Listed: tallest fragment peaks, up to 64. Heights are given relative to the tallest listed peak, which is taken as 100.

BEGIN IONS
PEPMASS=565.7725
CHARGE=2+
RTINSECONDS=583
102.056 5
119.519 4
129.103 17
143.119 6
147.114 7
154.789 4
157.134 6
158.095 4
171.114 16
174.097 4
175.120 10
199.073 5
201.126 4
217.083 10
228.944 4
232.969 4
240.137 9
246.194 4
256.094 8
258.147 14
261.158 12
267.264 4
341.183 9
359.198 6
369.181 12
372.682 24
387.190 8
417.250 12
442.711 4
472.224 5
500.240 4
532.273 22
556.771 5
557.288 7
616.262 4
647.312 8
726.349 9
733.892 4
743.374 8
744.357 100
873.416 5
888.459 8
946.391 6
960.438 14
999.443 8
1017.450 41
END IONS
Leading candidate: IGSEPDN[Deamidated]GVNK (0.99)
Modified residues: deamidation on N7
Chemical formula: C46H75N13O20
Precursor error: +4.7 ppm
Matched intensity: 74%
Backbone bonds with an ion: 9 of 10
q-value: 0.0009
Source protein: Uncharacterized protein (C3Y92_08715, A0A4V0YQS3)
Residues: 54-64
Identified fragments: imm. E = 102.056, y1-H2O = 129.103, a2 = 143.119, y1 = 147.114, b2 = 171.114, internal SE-H2O = 199.073, internal SE = 217.083, b3-H2O = 240.137, b3 = 258.147, y2 = 261.158, b4-H2O = 369.181, y7 2+ = 372.682, b4 = 387.190, y4 = 417.250, y5 = 532.273, prec-H2O 2+ = 556.771, y6 = 647.312, y7-H2O = 726.349, y7 = 744.357, y9 = 960.438, y10-H2O = 999.443, y10 = 1017.450

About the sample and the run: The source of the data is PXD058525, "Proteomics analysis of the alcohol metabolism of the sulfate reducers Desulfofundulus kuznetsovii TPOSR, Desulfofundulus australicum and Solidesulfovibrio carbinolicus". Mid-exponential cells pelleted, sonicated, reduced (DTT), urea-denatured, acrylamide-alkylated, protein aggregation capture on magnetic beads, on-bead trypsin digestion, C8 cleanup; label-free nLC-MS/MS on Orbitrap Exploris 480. The proteins had been digested by trypsin. MS/MS on Orbitrap Exploris 480, fragmentation by HCD.